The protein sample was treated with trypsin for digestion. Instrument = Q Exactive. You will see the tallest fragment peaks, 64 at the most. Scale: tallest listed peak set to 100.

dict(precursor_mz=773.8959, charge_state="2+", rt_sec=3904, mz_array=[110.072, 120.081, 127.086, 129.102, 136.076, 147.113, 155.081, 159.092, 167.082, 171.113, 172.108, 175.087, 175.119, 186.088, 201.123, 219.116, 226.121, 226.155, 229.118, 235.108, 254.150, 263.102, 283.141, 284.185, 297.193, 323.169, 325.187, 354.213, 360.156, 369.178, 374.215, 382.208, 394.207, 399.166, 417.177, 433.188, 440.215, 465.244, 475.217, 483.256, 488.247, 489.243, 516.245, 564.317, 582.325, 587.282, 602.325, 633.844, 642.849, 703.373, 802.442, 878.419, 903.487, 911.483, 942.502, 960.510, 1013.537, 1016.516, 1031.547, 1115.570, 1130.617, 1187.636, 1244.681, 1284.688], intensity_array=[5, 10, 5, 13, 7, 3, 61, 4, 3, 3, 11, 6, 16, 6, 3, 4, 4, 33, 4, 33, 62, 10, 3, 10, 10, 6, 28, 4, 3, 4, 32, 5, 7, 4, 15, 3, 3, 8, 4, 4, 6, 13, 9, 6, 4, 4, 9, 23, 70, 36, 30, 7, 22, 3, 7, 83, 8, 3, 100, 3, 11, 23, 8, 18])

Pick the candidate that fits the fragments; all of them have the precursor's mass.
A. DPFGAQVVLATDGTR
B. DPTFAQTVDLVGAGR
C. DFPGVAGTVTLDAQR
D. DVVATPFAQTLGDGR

Result: C, DFPGVAGTVTLDAQR.

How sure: high
Matched peaks: 1031.55 [y10], 960.51 [y9], 642.85 [y13^2+], 254.15 [int(PGV)], 155.08 [int(PG)], 703.37 [y6], 235.11 [a2], 374.22 [y3], 802.44 [y7], 325.19 [int(PGVA)], 633.84 [y13-18^2+], 1187.64 [y12], 903.49 [y8], 1284.69 [y13], 175.12 [y1], 417.18 [b4], 489.24 [y4], 1130.62 [y11], 263.10 [b2], 120.08 [imm(F)], 516.25 [b5], 602.33 [y5], 1013.54 [y10-18], 942.50 [y9-18], 488.25 [a5], 382.21 [int(PGVAG)], 127.09 [int(PG-28)], 399.17 [b4-18], 229.12 [int(LD)], 587.28 [b6], 483.26 [int(PGVAGT)], 201.12 [int(TV)], 171.11 [int(VA)], 360.16 [b3]